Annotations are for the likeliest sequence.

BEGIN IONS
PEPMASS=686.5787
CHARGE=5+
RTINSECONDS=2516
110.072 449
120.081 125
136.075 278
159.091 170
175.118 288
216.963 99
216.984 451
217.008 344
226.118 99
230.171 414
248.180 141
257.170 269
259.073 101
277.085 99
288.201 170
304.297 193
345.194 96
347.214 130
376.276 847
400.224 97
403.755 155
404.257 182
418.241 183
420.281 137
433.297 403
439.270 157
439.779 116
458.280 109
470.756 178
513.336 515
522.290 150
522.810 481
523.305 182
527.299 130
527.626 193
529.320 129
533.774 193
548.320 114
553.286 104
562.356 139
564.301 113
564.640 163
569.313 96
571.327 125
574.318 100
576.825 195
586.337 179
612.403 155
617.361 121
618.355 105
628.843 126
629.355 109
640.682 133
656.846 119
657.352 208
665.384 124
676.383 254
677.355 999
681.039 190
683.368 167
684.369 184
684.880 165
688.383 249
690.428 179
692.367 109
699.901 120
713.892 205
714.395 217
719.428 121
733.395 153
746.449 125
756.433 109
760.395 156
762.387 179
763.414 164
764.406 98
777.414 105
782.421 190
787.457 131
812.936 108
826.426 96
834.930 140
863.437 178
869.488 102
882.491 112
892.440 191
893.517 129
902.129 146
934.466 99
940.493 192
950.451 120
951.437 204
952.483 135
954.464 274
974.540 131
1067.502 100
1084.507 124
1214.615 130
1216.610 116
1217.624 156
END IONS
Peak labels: 376.28 y1 +K(+229.16) | 513.34 y2 +H | 257.17 y2(2+) | 612.40 y3 +V | 676.38 y10(2+) | 812.94 y13(2+) +DGT | 869.49 y14(2+) +L | 522.81 b5(2+) | 571.33 b6(2+) +P | 628.84 b7(2+) +D | 657.35 b8(2+) +G | 713.89 b9(2+) +L | 782.42 b10(2+) +H | 564.64 b11(3+) +Q | 640.68 b13(3+) +LD | 763.41 b17(3+) | 902.13 b21(3+) | 110.07 imm(H) | 230.17 intact tag | 714.40 b9(2+) iso1
Match: (+229.16)-K(+229.16)VQDDPDGLHQLDGTPLTAEDIVHK(+229.16) - almost certain, 99%
Modifications: a TMT 6/10/11-plex tag on the N-terminus, a TMT 6/10/11-plex tag on K1 and a TMT 6/10/11-plex tag on K25; Mass error: +0.4 ppm; Backbone bonds with an ion: 15 of 24; Protein: Secretogranin-3 (Scg3, P47868); Protein positions: 133-157; Order not fixed by the main ion series: K1-D5, G14-T15, P16-L17, T18-D21

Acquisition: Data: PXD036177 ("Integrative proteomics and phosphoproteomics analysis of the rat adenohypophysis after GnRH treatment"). The sample is from Rattus norvegicus. Conditions of this sample: material: adenohypophysis; multiplexed conditions: negative control and GnRH (gonadorelin) treated. Enzymatic digestion was performed using trypsin. Acquired on Q Exactive HF with HCD.